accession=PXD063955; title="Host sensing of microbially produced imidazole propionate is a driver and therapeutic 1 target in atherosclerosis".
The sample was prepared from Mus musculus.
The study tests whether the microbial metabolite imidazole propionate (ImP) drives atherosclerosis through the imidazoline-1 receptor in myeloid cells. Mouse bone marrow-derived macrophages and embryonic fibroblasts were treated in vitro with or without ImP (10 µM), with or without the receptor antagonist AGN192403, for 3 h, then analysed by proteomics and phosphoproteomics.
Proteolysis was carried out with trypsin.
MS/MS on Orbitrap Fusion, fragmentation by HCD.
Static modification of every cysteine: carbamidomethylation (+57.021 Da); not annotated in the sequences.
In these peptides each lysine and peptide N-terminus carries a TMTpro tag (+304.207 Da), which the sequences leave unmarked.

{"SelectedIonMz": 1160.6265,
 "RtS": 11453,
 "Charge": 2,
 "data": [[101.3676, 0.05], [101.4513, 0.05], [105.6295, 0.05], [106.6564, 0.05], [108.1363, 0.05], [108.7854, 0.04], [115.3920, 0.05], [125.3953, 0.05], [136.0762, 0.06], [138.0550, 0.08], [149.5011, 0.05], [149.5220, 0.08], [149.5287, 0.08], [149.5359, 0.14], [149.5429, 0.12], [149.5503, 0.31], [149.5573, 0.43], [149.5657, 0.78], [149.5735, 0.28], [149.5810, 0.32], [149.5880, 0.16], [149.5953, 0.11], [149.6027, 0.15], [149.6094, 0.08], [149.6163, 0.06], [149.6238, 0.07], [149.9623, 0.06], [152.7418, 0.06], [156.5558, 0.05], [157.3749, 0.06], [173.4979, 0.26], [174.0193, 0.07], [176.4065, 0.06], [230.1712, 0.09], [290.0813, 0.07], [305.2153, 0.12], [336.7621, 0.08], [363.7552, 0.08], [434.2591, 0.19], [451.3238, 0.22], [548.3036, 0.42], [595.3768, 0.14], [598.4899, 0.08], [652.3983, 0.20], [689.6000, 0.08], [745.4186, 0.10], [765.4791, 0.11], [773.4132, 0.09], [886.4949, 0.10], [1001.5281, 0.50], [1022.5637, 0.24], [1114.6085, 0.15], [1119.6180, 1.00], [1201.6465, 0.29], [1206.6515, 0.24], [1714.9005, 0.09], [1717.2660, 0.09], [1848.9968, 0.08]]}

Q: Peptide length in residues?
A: 16 amino acid residues.

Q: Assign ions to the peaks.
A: [(305.2153, "intact tag"), (434.2591, "b1"), (451.3238, "y1"), (548.3036, "b2"), (595.3768, "y3"), (652.3983, "y4"), (745.4186, "a4"), (765.4791, "y5"), (773.4132, "b4"), (886.4949, "b5"), (1001.5281, "b6"), (1022.5637, "y7"), (1114.6085, "b7"), (1119.6180, "y8"), (1201.6465, "b8"), (1206.6515, "y9")]

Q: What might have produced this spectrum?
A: ENPQLDISPPCLGGSK
Probability: 99%